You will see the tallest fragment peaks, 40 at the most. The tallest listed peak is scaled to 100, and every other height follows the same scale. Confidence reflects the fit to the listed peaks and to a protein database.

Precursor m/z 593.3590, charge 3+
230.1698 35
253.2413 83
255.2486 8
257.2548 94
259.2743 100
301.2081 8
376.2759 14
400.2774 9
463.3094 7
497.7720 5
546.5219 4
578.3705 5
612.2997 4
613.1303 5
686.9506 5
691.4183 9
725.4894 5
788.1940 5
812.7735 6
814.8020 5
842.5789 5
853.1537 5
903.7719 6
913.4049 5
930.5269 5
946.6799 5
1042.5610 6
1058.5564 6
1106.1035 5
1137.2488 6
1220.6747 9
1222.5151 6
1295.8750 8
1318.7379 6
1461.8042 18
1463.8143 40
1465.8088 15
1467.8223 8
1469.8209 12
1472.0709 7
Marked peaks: 376.2759 y_1, 463.3094 y_2, 691.4183 y_4, 301.2081 b_1, 400.2774 b_2, 230.1698 intact tag
Peptide matches: {"(+229.16)-AVSENK(+229.16)EVSK(+229.16)": "fairly high, 90%"}
Modified residues: a TMT 6/10/11-plex tag on the N-terminus, a TMT 6/10/11-plex tag on K6 and a TMT 6/10/11-plex tag on K10 | Monoisotopic mass: 1777.0554 Da | Precursor mass error: -0.1 ppm | Matched intensity: 14% | Bonds covered: 5 of 9 | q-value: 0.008 | Order not fixed by the main ion series: S3-K6, E7-V8

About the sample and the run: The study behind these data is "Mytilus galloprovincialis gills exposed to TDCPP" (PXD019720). Sample origin: Mytilus galloprovincialis. Sample details: run type: fraction series; material: gills; mixed conditions: control, solvent control (acetone) and TDCPP 10 µg/L at 7 and 28 days; extract: high pH reversed-phase peptide fraction; fraction: fraction 4. The proteins had been digested by trypsin. The mass spectrometer was LTQ Orbitrap Elite.